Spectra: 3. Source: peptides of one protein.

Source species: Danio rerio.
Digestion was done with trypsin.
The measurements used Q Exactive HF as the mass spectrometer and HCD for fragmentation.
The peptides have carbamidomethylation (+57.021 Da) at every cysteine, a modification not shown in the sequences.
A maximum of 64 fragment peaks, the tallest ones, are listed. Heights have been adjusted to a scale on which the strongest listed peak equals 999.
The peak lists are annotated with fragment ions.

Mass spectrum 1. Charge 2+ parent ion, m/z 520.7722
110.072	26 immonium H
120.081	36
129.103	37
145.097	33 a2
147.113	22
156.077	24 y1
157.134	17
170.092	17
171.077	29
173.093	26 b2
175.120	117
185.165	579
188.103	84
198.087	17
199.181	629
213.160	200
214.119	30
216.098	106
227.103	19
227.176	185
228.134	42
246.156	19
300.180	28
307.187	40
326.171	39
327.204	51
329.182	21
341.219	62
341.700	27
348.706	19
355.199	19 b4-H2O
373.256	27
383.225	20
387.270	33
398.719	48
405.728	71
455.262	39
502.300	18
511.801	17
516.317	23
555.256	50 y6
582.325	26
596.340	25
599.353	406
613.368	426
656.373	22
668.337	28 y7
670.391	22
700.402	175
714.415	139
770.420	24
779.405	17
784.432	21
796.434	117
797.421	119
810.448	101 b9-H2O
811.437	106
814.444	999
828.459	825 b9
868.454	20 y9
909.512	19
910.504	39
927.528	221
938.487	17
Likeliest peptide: TASLIGVEGGH [90%]

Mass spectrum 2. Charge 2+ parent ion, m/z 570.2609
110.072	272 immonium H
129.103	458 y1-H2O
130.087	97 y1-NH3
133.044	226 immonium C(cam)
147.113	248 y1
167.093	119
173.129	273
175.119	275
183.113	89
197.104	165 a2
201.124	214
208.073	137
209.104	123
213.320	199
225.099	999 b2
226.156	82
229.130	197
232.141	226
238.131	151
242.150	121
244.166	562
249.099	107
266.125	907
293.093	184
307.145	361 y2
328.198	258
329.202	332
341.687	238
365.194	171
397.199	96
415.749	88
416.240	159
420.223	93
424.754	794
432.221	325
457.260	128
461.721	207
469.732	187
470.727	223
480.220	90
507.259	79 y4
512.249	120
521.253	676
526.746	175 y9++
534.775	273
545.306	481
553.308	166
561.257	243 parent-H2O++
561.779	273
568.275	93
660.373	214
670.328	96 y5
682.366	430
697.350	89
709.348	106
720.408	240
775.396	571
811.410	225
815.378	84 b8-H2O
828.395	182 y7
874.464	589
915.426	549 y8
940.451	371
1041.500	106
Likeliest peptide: SHSSAYSICK [99%]

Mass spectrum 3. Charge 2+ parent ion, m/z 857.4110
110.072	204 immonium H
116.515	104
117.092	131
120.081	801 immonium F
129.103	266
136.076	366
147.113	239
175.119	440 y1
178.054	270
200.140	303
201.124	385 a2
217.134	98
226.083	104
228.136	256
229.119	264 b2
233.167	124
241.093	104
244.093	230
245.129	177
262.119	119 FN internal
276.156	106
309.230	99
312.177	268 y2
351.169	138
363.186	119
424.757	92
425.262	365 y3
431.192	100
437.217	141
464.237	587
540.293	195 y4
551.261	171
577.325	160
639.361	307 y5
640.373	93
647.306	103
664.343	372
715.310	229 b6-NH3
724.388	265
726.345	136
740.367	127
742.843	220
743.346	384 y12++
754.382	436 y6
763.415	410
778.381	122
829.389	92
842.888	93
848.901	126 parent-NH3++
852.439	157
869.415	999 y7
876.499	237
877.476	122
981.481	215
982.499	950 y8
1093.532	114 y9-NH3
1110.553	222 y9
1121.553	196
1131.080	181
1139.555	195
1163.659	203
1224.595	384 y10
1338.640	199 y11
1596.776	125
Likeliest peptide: DLFNNQLN[+0.9840]DVDLHR [99%]

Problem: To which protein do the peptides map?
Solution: Dipeptidase (dpep1, F1QFU9).

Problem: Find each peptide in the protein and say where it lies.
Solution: DLFNNQLNDVDLHR (50-63), TASLIGVEGGH (137-147), SHSSAYSICK (237-246).

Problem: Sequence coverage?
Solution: Residues covered: 35; residues in the protein: 414; coverage: 8%.